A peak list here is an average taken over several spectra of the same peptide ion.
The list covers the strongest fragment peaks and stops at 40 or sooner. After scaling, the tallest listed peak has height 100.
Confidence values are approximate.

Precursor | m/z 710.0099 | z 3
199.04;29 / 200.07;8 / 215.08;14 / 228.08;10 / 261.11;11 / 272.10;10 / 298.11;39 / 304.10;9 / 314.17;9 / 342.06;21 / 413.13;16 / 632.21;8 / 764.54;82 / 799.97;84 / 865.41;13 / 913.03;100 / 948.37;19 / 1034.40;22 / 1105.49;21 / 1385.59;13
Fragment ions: 1385.59 is y13, 764.54 is y15++ +AA, 799.97 is y16++ +A, 913.03 is y18++ +PE, 304.10 is b3 +STD
Top candidate: STDPEAAAASDAPRPSSQELK (about even, 60%)

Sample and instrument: organism=Zea mays. Peptides were fragmented with HCD. Fragment m/z values are accurate only to about 0.5.